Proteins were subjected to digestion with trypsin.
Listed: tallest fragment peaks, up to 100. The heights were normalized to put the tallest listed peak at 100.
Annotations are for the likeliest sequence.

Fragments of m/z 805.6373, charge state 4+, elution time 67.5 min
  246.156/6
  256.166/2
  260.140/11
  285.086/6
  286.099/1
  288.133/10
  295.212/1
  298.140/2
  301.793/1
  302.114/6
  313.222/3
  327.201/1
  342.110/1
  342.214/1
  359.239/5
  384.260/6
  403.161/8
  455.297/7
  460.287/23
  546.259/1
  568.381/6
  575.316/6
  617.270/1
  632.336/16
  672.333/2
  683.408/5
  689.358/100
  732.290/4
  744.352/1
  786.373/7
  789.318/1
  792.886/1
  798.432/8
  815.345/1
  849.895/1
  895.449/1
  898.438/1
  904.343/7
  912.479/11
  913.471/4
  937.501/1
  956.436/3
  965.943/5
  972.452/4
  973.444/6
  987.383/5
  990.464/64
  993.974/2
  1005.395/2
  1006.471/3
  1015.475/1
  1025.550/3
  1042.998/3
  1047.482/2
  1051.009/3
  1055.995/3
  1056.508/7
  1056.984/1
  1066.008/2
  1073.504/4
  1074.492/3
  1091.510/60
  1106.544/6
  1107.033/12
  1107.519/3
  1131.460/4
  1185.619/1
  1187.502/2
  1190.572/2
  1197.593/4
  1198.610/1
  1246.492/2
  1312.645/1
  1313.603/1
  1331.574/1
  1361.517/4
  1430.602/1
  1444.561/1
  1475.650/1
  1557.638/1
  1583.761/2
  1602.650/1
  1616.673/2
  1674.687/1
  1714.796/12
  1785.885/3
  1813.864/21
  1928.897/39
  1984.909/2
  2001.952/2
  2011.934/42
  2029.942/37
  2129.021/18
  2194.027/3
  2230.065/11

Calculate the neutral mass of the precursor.
It comes to 3218.520 Da, via (m/z − 1.00728) × 4.

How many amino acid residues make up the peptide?
Number of residues: 30.

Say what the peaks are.
246.16 -> y2, 359.24 -> y3, 460.29 -> y4, 575.32 -> y5, 632.34 -> y6, 689.36 -> y7, 990.46 -> y9, 1091.51 -> y10, 546.26 -> y10²⁺, 1190.57 -> y11, 313.22 -> b3, 384.26 -> b4, 455.30 -> b5, 568.38 -> b6, 683.41 -> b7, 798.43 -> b8, 912.48 -> b9, 1025.55 -> b10, 1312.65 -> b13, 1583.76 -> b15, 1714.80 -> b16, 1813.86 -> b17, 1928.90 -> b18, 2029.94 -> b19, 1015.48 -> b19²⁺, 2129.02 -> b20, 2230.07 -> b21, 672.33 -> y7-NH3, 786.37 -> y8-H2O, 972.45 -> y9-H2O, 973.44 -> y9-NH3, 1073.50 -> y10-H2O, 1074.49 -> y10-NH3, 744.35 -> y14-H2O²⁺, 295.21 -> b3-H2O, 895.45 -> b9-NH3, 898.44 -> b17-H2O²⁺, 956.44 -> b18-NH3²⁺, 2011.93 -> b19-H2O, 1006.47 -> b19-H2O²⁺, 1056.00 -> b20-H2O²⁺, 1056.51 -> b20-NH3²⁺, 1107.03 -> b21-NH3²⁺, 1785.89 -> a17, 2001.95 -> a19, 256.17 -> int. ALA, 260.14 -> int. TW-CO, 288.13 -> int. TW, 302.11 -> int. WD, 327.20 -> int. ALAA, 403.16 -> int. TWD

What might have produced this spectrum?
KALAALDDNLGDDRDMVDTVTWDGGDTLAR
Confidence in the match: high
Runners-up: none found

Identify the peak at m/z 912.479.
m/z: 912.479 | Ion: b9 | Description: the first 9 residues (KALAALDDN), charge 1+

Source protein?
VWFA domain-containing protein (SMACR_07235, A0A8S8ZRC7), residues 275 to 304.